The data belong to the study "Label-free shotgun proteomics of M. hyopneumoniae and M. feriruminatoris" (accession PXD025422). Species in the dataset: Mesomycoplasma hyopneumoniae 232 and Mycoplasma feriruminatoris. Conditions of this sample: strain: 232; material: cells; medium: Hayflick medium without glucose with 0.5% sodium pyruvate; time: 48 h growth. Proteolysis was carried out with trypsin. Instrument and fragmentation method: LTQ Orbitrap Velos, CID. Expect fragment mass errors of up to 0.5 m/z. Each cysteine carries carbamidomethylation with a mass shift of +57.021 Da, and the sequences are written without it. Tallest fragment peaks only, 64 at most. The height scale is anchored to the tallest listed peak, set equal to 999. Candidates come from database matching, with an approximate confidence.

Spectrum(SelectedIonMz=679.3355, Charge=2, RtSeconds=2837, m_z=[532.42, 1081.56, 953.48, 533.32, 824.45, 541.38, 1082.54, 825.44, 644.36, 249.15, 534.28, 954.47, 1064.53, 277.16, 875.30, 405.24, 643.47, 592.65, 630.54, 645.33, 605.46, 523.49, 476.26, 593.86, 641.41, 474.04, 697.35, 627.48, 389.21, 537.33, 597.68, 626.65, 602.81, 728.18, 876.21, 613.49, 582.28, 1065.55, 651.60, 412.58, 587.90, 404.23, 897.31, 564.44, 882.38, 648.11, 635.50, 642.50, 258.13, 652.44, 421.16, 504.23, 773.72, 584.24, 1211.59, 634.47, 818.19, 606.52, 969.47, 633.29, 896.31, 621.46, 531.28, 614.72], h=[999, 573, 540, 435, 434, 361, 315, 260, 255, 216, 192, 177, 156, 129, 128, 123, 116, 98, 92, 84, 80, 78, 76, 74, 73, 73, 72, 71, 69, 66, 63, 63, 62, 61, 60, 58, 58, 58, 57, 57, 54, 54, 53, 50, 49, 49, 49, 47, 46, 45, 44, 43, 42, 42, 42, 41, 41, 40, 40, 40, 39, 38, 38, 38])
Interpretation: YIQEYQGSLEK (confidence 0.99)
Modifications: none | Precursor error: +0.2 ppm | Explained intensity: 65% | Cleavages seen: 8 of 10 | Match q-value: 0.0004 | Protein: Lipoprotein (mhp502, Q600F3) | Species: Mesomycoplasma hyopneumoniae | Precursor neutral mass: 1356.656 Da | Order not fixed by the main ion series: Y1-I2, L9-E10
Peak labels: a2 at 249.15 | b2 at 277.16 | y3 at 389.21 | b3 at 405.24 | y4 at 476.26 | y9-18^2 at 532.42 | y5 at 533.32 | b4 at 534.28 | y9^2 at 541.38 | y6-17 at 644.36 | y6-17+i at 645.33 | b5 at 697.35 | y7 at 824.45 | b6 at 825.44 | b7 at 882.38 | y8 at 953.48 | y8+i at 954.47 | b8 at 969.47 | b9-18 or y9-17 at 1064.53 | y9 at 1081.56 | b10 at 1211.59